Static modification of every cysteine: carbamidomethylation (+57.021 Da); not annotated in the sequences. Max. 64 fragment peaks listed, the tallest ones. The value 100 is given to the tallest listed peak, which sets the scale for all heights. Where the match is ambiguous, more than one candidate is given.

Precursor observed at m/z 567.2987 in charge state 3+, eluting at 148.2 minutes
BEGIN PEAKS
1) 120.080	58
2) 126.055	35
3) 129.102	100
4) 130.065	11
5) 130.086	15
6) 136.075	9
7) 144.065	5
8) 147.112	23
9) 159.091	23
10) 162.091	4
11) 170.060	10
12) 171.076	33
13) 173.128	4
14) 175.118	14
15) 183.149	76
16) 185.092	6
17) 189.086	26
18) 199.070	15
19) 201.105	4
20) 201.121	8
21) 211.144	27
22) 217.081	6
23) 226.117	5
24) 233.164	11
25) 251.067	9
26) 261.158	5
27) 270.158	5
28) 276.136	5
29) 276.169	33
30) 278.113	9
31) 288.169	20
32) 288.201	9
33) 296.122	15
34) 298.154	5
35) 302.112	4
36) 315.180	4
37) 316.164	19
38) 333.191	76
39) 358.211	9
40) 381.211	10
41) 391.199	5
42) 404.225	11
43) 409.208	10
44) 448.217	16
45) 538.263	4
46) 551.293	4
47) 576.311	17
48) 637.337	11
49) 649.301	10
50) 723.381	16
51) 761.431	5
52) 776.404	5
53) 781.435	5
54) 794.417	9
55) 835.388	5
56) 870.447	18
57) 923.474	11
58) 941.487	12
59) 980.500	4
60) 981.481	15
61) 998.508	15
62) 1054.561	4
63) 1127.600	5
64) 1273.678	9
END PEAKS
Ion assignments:
y1+: 147.112
y2+: 333.191
y3+: 448.217
y4+: 576.311
y5+: 723.381
y6+: 870.447
y7+: 998.508
y9+: 1273.678
y9++: 637.337
b2+: 217.081
y1-H2O+: 129.102
y1-NH3+: 130.086
y2-H2O+: 315.180
y2-NH3+: 316.164
y7-H2O+: 980.500
y7-NH3+: 981.481
b2-H2O+: 199.070
b3-H2O+: 296.122
b4-H2O+: 409.208
a2+: 189.086
int(PI-CO): 183.149
int(SP): 185.092
int(PI): 211.144
int(IF-CO): 233.164
int(IF): 261.158
int(FK): 276.169
int(DW): 302.112
int(PIF): 358.211
int(FKD): 391.199
int(FKQ): 404.225
int(FFKD): 538.263
int(FKQF): 551.293
int(PIFKQF): 761.431
Imm-F: 120.080
Imm-W: 159.091
Candidates, best first:
* ESPIFKQFFKDWK	0.99
Formula: C84H118N18O20; Error: -1.6 ppm; Explained intensity: 72%; Backbone bonds with an ion: 9 of 12; Species: Homo sapiens; Measured neutral mass: 1698.874 Da; Order not shown by the fragments: E1-S2, P3-I4, F5-K6

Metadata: Organism(s): Homo sapiens. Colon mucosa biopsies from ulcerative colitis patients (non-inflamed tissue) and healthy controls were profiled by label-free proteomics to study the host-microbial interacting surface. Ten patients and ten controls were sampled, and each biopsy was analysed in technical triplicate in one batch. Recorded for this sample: material: colon mucosa biopsy (sigmoid); clinical group: ulcerative colitis (non-inflamed tissue); method: nanoLC C18, Q Exactive Plus, positive DDA, label-free. Which fragmentation method? HCD.